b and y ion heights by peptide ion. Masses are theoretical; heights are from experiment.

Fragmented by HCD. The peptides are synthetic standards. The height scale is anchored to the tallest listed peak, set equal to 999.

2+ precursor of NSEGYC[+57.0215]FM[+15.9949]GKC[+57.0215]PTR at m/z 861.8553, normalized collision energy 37
1392.586 | 150 (y_11)
1172.501 | 311 (y_9)
1012.470 | 247 (y_8)
865.402 | 236 (y_7)
804.834 | 43 (y_13++)
761.318 | 43 (y_12++)
718.366 | 999 (y_6)
696.797 | 54 (y_11++)
668.286 | 54 (y_10++)
661.345 | 193 (y_5)
586.754 | 150 (y_9++)
551.210 | 32 (b_5)
533.250 | 902 (y_4)
506.739 | 32 (y_8++)
388.146 | 290 (b_4)
373.219 | 849 (y_3)
331.125 | 226 (b_3)
276.167 | 86 (y_2)
202.082 | 483 (b_2)
175.119 | 333 (y_1)

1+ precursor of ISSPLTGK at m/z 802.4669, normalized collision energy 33
689.383 | 130 (y_7)
656.361 | 40 (b_7)
602.351 | 320 (y_6)
599.340 | 50 (b_6)
515.319 | 999 (y_5)
498.292 | 60 (b_5)
418.266 | 90 (y_4)
385.208 | 100 (b_4)
305.182 | 669 (y_3)
288.155 | 50 (b_3)
204.134 | 130 (y_2)
201.123 | 30 (b_2)
147.113 | 130 (y_1)

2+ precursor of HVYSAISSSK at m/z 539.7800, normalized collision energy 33
941.494 | 110 (y_9)
842.425 | 470 (y_8)
679.362 | 200 (y_7)
671.351 | 70 (b_6)
592.330 | 80 (y_6)
558.267 | 170 (b_5)
521.293 | 110 (y_5)
408.209 | 420 (y_4)
400.198 | 60 (b_3)
321.177 | 260 (y_3)
237.135 | 999 (b_2)
234.145 | 270 (y_2)
147.113 | 300 (y_1)

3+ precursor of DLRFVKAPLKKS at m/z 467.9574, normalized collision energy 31
1040.625 | 70 (b_9)
830.488 | 270 (b_7)
771.509 | 50 (y_7)
759.451 | 430 (b_6)
648.911 | 130 (b_11++)
643.414 | 310 (y_6)
631.356 | 609 (b_5)
584.864 | 350 (b_10++)
572.377 | 859 (y_5)
532.288 | 230 (b_4)
475.324 | 80 (y_4)
464.274 | 80 (b_8++)
415.748 | 999 (b_7++)
385.219 | 110 (b_3)
362.240 | 150 (y_3)
322.211 | 310 (y_6++)
286.692 | 859 (y_5++)
234.145 | 270 (y_2)
229.118 | 110 (b_2)
106.050 | 340 (y_1)

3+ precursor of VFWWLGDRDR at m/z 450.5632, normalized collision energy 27
731.379 | 10 (y_6)
625.807 | 420 (y_9++)
552.273 | 999 (y_8++)
459.233 | 210 (y_7++)
446.247 | 20 (y_3)
366.193 | 40 (y_6++)
309.651 | 10 (y_5++)
247.144 | 60 (b_2)
223.627 | 10 (y_3++)
175.119 | 40 (y_1)

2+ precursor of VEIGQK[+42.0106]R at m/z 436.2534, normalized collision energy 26
772.431 | 190 (y_6)
643.389 | 999 (y_5)
530.305 | 759 (y_4)
473.283 | 90 (y_3)
345.224 | 70 (y_2)
342.202 | 20 (b_3)
322.198 | 260 (y_5++)
265.656 | 20 (y_4++)
229.118 | 649 (b_2)
175.119 | 40 (y_1)